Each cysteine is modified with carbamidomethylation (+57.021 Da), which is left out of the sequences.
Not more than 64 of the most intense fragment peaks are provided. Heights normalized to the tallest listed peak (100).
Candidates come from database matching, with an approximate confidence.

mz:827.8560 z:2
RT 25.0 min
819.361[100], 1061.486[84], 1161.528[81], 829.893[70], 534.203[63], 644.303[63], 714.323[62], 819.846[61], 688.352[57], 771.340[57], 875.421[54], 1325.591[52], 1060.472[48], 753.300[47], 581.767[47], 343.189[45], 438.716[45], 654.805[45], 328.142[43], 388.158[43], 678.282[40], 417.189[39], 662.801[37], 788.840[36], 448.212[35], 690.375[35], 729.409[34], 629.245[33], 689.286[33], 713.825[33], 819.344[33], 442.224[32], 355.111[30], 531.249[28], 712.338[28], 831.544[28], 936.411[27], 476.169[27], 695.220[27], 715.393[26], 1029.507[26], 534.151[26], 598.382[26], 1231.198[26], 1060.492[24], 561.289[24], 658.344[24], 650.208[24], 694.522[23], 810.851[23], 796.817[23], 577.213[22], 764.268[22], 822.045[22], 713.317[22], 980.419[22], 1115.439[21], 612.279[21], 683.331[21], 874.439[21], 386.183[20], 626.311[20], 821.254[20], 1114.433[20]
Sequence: NDTYTGEWFTHQR
Assignment confidence: confident
Modifications: none
Molecular formula: C73H99N21O24
Theoretical neutral mass: 1653.7172 Da
Mass error: -11.9 ppm
Share of listed intensity explained: 21%
Backbone bonds with an ion: 7 of 12
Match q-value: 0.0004
Specificity: one end was not made by the enzyme
Residues whose order the peaks leave open: N1-D2, G6-E7, T10-R13
Fragment annotation: 688.352 (y5) | 874.439 (y6) | 1060.492 (y8) | 1161.528 (y9) | 662.801 (y10++) | 713.317 (y11++) | 1114.433 (b9) | 476.169 (b4-H2O) | 577.213 (b5-H2O) | 764.268 (b7-NH3) | 819.361 (prec-NH3++) | 713.825 (y11++ 13C) | 1115.439 (b9 13C)

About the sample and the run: Experimental condition: organism: Macaca fascicularis; material: sperm. The sample was digested using trypsin. The measurements were made on timsTOF Pro.